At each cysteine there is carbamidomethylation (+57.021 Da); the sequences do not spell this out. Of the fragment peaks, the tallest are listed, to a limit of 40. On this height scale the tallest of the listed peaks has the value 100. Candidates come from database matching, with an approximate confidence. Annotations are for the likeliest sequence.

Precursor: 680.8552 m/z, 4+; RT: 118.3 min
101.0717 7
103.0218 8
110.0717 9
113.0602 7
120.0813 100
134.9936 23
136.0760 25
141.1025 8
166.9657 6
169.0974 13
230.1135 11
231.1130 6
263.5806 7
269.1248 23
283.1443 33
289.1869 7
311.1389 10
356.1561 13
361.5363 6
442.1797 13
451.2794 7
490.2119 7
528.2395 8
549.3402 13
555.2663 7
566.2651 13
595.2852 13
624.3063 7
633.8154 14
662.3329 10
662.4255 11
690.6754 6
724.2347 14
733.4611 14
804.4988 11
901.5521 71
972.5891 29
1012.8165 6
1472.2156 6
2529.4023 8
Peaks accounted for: y3 +AAK (289.1869), y5 +FL (549.3402), y6 +L (662.4255), y7 +A (733.4611), y8 +A (804.4988), y9 +P (901.5521), y9 2+ (451.2794), y10 +A (972.5891), b2 +FY (311.1389), b3 +M (442.1797), b4 +I (555.2663), a2 (283.1443), internal AP-CO (141.1025), internal AP (169.0974), internal TQ (230.1135), internal PGN (269.1248), internal PGNS (356.1561), imm(Q) (101.0717), imm(F) (120.0813), imm(Y) (136.0760)
Top hit: FYMIQSFTQFPGNSVAPAALFLAAK isolated at M+1, 80%
Neutral mass: 2719.392 Da (M+1 peak)

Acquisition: This one is from Homo sapiens. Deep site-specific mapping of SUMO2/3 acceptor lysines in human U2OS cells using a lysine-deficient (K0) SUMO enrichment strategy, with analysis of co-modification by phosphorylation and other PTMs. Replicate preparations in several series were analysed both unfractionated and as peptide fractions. Digestion: trypsin. Frag. method: HCD.